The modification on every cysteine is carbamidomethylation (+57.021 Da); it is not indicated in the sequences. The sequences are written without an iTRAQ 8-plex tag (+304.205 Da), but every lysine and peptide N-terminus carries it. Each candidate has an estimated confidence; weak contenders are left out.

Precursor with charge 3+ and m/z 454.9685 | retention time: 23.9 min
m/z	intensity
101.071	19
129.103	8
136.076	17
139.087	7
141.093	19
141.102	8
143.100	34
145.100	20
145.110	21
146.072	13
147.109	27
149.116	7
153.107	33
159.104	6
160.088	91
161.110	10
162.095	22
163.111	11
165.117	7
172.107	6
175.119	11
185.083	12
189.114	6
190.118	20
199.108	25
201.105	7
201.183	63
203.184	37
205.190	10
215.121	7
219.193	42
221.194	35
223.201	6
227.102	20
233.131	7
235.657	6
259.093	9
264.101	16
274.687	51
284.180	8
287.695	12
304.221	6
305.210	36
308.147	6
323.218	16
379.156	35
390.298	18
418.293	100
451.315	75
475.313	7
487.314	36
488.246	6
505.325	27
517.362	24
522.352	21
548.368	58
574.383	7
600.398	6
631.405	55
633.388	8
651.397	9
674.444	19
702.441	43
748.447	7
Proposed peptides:
1) IVGGAIPK (99%)
PTMs: only the fixed ones
Calculated monoisotopic mass: 1361.8856 Da
Mass error: -1.4 ppm
Bonds covered: 7 of 7
Explained peaks: y1+ at 451.315, y2+ at 548.368, y2++ at 274.687, b1+ at 418.293, b2+ at 517.362, b3+ at 574.383, b4+ at 631.405, b5+ at 702.441, a1+ at 390.298, a5+ at 674.444, tag ion at 305.210

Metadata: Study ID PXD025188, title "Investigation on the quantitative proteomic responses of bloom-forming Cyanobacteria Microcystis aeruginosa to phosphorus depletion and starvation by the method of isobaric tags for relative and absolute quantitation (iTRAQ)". organism=Microcystis aeruginosa. Conditions of this sample: strain: FACHB-905; material: cells; medium: BG-11 with varied phosphorus; time: 7 days; mixed conditions: phosphorus 5.4 mg/L (2 replicates), 0.054 mg/L (3 replicates), 0 mg/L (3 replicates); fraction: SCX fraction 7. Digestion was done with trypsin. Which instrument and fragmentation? Q Exactive HF and HCD.